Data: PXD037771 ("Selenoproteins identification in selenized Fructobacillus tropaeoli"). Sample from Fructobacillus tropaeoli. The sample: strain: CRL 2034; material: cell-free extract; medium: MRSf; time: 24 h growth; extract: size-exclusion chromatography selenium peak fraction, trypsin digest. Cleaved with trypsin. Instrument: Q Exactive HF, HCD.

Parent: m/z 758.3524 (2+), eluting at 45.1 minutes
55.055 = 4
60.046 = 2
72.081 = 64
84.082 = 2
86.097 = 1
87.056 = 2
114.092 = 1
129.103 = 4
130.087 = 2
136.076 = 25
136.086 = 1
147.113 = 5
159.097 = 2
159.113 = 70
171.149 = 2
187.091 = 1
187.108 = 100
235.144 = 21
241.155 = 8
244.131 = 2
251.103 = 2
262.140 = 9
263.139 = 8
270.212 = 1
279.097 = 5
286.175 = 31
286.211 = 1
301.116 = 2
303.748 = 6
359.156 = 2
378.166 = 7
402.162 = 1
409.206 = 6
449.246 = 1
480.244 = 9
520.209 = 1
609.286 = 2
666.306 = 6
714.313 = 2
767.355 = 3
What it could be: {"SVVYDGQTGEAFDK": "99%"}
Mods: none | Chemical formula: C66H98N16O25 | Monoisotopic mass: 1514.6889 Da | Precursor mass error: +0.9 ppm | Explained intensity: 91% | Precursor neutral mass: 1514.690 Da
Ions assigned:
55.055 = 4 n/a
60.046 = 2 a1
72.081 = 64 V immonium
84.082 = 2 K-NH3 immonium
86.097 = 1 n/a
87.056 = 2 n/a
114.092 = 1 n/a
129.103 = 4 y1-H2O
130.087 = 2 y1-NH3
136.076 = 25 Y immonium
136.086 = 1 n/a
147.113 = 5 y1
159.097 = 2 n/a
159.113 = 70 a2
171.149 = 2 n/a
187.091 = 1 n/a
187.108 = 100 b2
235.144 = 21 int(VY-CO)
241.155 = 8 n/a
244.131 = 2 y2-H2O
251.103 = 2 int(YD-CO)
262.140 = 9 y2
263.139 = 8 int(VY)
270.212 = 1 n/a
279.097 = 5 int(YD)
286.175 = 31 b3
286.211 = 1 n/a
301.116 = 2 int(DGQ)
303.748 = 6 n/a
359.156 = 2 int(TGEA)
378.166 = 7 int(VYD)
402.162 = 1 int(DGQT)
409.206 = 6 y3
449.246 = 1 n/a
480.244 = 9 y4
520.209 = 1 n/a
609.286 = 2 y5
666.306 = 6 y6
714.313 = 2 n/a
767.355 = 3 y7